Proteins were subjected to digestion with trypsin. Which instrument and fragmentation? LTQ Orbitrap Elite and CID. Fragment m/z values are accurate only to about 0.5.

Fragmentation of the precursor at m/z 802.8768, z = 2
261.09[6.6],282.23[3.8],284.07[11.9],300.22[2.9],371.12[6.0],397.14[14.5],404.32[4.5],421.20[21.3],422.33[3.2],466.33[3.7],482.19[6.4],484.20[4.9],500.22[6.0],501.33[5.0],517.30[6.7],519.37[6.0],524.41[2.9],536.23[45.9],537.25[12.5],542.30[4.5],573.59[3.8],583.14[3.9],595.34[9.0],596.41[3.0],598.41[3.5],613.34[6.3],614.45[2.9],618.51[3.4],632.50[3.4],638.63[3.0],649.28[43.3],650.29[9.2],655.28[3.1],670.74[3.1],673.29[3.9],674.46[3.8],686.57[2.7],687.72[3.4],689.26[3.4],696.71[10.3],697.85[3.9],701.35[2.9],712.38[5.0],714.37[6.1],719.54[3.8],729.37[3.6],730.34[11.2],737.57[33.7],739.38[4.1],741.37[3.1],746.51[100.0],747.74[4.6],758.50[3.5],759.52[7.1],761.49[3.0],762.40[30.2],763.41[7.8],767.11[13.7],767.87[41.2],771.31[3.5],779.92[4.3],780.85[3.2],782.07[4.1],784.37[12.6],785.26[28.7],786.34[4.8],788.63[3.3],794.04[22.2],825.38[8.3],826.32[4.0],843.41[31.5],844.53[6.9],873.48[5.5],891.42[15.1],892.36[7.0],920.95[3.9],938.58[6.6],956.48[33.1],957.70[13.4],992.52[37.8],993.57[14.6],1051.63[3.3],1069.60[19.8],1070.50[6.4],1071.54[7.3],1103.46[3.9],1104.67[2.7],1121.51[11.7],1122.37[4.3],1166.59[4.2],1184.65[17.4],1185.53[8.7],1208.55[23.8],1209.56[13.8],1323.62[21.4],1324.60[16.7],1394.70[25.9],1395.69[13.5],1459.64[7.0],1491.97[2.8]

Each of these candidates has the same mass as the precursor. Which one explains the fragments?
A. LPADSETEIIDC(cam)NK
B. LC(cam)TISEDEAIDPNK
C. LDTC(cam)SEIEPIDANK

A: LPADSETEIIDC(cam)NK. The number of matched b and y ions is 23 for A, 4 for B and 6 for C.

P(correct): 99%
Explained peaks:
m/z 261.09: y2
m/z 421.20: y3
m/z 536.23: y4
m/z 649.28: y5
m/z 762.40: y6
m/z 891.42: y7
m/z 992.52: y8
m/z 1121.51: y9
m/z 1208.55: y10
m/z 1323.62: y11
m/z 1394.70: y12
m/z 746.51: y13^2
m/z 282.23: b3
m/z 397.14: b4
m/z 484.20: b5
m/z 613.34: b6
m/z 714.37: b7
m/z 843.41: b8
m/z 956.48: b9
m/z 1069.60: b10
m/z 1184.65: b11
m/z 873.48: y7-H2O
m/z 1103.46: y9-H2O
m/z 737.57: y13-H2O^2
m/z 466.33: b5-H2O
m/z 595.34: b6-H2O
m/z 825.38: b8-H2O
m/z 1051.63: b10-H2O
m/z 1166.59: b11-H2O
m/z 794.04: precursor-H2O^2
m/z 422.33: y3+i
m/z 537.25: y4+i
m/z 596.41: b6-H2O+i
m/z 614.45: b6+i
m/z 650.29: y5+i
m/z 763.41: y6+i
m/z 826.32: b8-H2O+i
m/z 844.53: b8+i
m/z 892.36: y7+i
m/z 993.57: y8+i
m/z 1070.50: b10+i
m/z 1122.37: y9+i
m/z 1185.53: b11+i
m/z 1209.56: y10+i
m/z 1324.60: y11+i
m/z 1395.69: y12+i